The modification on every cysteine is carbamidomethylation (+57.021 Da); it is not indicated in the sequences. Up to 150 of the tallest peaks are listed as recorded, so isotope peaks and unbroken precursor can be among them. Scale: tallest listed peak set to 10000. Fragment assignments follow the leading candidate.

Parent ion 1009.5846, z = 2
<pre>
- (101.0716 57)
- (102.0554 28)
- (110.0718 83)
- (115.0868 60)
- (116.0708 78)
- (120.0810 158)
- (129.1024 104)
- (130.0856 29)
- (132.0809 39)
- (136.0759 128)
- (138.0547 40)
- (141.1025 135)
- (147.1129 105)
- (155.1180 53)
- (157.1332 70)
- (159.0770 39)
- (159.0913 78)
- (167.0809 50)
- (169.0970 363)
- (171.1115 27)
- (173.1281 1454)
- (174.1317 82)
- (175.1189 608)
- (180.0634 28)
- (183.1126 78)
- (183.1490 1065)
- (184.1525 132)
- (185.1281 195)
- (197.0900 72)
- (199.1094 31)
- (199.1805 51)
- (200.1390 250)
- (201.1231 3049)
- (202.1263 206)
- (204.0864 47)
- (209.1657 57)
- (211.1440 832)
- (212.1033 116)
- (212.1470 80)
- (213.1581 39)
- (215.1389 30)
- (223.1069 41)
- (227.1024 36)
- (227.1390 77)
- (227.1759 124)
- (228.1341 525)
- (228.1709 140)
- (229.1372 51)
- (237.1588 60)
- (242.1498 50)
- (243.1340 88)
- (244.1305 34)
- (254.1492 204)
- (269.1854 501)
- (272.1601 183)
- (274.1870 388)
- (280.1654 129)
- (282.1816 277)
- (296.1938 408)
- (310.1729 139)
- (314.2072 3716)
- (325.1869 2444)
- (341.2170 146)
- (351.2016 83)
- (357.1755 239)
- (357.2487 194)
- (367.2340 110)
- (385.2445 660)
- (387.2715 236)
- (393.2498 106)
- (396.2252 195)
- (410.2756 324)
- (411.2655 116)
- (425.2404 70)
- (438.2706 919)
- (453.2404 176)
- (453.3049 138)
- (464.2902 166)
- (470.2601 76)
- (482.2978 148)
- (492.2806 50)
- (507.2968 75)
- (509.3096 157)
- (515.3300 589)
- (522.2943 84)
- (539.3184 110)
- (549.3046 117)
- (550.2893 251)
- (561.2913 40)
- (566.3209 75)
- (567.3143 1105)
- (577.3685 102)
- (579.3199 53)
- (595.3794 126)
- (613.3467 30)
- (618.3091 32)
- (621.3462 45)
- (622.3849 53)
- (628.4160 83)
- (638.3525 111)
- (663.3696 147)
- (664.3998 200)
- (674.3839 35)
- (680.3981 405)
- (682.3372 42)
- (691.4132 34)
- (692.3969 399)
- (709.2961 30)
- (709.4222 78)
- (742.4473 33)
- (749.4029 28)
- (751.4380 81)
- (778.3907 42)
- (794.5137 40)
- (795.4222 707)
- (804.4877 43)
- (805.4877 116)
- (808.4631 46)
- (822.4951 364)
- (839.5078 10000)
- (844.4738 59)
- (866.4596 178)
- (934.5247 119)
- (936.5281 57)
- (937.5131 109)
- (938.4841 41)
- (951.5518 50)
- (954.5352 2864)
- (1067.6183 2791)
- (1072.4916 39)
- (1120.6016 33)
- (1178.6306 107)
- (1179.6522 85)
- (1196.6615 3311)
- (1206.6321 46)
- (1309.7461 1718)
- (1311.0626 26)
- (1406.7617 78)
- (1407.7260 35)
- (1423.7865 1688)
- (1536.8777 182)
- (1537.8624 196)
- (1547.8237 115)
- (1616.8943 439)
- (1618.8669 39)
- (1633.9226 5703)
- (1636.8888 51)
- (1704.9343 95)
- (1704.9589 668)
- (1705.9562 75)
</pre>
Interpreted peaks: 101.0716: imm(Q), 102.0554: imm(E), 141.1025: internal AP-CO, 157.1332: internal LA-CO, 169.0970: internal AP, 173.1281: a2, 174.1317: a2 isotope, 175.1189: y1, 183.1126: b2-H2O, 183.1490: internal PL-CO, 184.1525: internal PL-CO isotope, 185.1281: internal LA, 199.1805: internal LL-CO, 200.1390: internal LN-CO, 201.1231: b2, 202.1263: b2 isotope, 211.1440: internal PL, 212.1033: internal PN, 212.1470: internal PL isotope, 213.1581: internal IV, 215.1389: internal LE-CO, 227.1759: internal LL, 228.1341: internal LN, 229.1372: internal LN isotope, 242.1498: internal IQ, 243.1340: internal LE, 274.1870: y2, 282.1816: internal LAP, 296.1938: b3-H2O, 314.2072: b3, 325.1869: internal PLN, 341.2170: internal LNL, 357.1755: internal NLE, 357.2487: a4, 367.2340: b4-H2O, 385.2445: b4, 387.2715: y3, 396.2252: internal APLN, 438.2706: internal PLNL, 464.2902: b5-H2O, 470.2601: internal LNLE, 482.2978: b5, 515.3300: y4, 567.3143: internal PLNLE, 577.3685: b6-H2O, 595.3794: b6, 628.4160: y5, 680.3981: internal PLNLEI, 691.4132: b7-H2O, 692.3969: b7-NH3, 709.4222: b7, 805.4877: b8-NH3, 808.4631: y14-H2O++, 839.5078: y7, 844.4738: y15-NH3++, 934.5247: b9-NH3, 936.5281: y8-H2O, 937.5131: y8-NH3, 951.5518: b9, 954.5352: y8, 1067.6183: y9, 1179.6522: b11, 1196.6615: y10, 1309.7461: y11, 1406.7617: y12-NH3, 1423.7865: y12, 1536.8777: y13, 1616.8943: y14-NH3, 1633.9226: y14, 1704.9589: y15, 1705.9562: y15 isotope
First choice: SLLAPLNLEIDPNIQIVR 99%
Mods: none
Elemental formula: C91H156N24O27
Monoisotopic mass: 2017.1572 Da
Bonds covered: 15 of 17
Protein match: Keratin, type II cytoskeletal 8 (krt8, Q6NWF6)
Location: 95-112
Measured neutral mass: 2017.155 Da
Residues whose order the peaks leave open: S1-L2, P12-N13

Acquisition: The sample under study is from Danio rerio. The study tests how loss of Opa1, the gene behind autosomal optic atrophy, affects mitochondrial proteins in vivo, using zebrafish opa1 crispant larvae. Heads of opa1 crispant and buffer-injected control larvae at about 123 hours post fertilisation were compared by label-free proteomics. Sample details: material: larval heads. The peptides result from digestion with trypsin. Instrument: Q Exactive. These are deconvoluted peaks, so an ion of higher charge, the precursor included, can appear at its 1+ m/z.